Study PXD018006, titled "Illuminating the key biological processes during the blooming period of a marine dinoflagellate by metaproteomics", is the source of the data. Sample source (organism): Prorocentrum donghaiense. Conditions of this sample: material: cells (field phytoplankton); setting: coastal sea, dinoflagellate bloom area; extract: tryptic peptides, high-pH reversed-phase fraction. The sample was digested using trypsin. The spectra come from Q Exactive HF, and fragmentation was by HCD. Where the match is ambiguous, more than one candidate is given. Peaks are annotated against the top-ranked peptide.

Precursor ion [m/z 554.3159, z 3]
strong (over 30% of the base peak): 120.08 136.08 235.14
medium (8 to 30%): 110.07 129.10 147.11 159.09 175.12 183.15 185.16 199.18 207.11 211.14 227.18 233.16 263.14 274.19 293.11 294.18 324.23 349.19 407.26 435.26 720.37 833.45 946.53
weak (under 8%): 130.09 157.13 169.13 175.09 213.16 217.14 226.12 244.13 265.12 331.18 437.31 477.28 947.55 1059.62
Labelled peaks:
- y1, 147.11
- y2, 349.19
- y3, 477.28
- y6, 720.37
- y7, 833.45
- y8, 946.53
- y9, 1059.62
- b2, 263.14
- y1-H2O, 129.10
- y1-NH3, 130.09
- y2-H2O, 331.18
- a2, 235.14
- int PL-CO, 183.15
- int LL-CO, 199.18
- int PL, 211.14
- int LL, 227.18
- int DK, 244.13
- int YE-CO, 265.12
- int YE, 293.11
- int PLL, 324.23
- imm Y, 136.08
- imm W, 159.09
Peptide: VYEPLLLLGADKW[Oxidation]K
Reliability: good
Competing matches: n/a
Modifications: oxidation on W13 | Formula: C80H125N17O21 | Precursor mass error: +1.4 ppm | Share of listed intensity explained: 70% | Bonds covered: 8 of 13 | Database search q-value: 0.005 | Order not fixed by the main ion series: V1-Y2, E3-L5, G9-D11